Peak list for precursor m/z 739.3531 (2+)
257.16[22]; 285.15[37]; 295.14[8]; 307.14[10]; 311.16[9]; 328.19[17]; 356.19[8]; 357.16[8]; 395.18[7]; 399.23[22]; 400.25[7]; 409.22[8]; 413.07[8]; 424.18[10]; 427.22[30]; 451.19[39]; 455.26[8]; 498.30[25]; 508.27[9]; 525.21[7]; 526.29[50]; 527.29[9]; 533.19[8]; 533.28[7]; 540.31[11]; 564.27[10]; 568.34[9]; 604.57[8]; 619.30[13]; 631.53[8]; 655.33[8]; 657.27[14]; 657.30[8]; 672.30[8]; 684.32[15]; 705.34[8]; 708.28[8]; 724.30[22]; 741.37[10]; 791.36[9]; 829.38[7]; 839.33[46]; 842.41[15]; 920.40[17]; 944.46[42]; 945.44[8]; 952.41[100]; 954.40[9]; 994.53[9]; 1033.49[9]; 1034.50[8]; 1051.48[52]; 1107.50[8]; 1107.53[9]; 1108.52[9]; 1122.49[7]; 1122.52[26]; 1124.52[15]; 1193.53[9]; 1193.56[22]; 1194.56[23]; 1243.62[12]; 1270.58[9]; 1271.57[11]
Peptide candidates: {"AGGVAAVIDC(+57.02)IGSC(+57.02)K": 0.99}
Modified residues: carbamidomethylation on C10 and carbamidomethylation on C14; Chemical formula: C60H104N18O21S2; Calculated mass: 1476.7065 Da; Precursor error: -10.0 ppm; Matched intensity: 56%; Backbone bonds with an ion: 9 of 14; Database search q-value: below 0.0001; Measured neutral mass: 1476.692 Da; Peptide ends: one end was not made by the enzyme
Matched peaks: y8 at 952.41 | y9 at 1051.48 | b7 at 526.29 | y7 at 839.33 | y4 at 451.19 | b4 at 285.15 | b6 at 427.22 | y10 at 1122.52 | a7 at 498.30 | y11 M+1 at 1194.56 | a6 at 399.23 | y11 at 1193.56 | a4 at 257.16 | y6 at 724.30 | a5 at 328.19 | y2 at 307.14 | y5 at 564.27 | y9-H2O at 1033.49 | b5 at 356.19 | b6-H2O at 409.22

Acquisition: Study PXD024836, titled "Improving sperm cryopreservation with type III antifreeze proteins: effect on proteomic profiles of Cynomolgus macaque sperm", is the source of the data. Sample details: organism: Macaca fascicularis; material: sperm. Proteins were digested with trypsin. MS instrument: timsTOF Pro.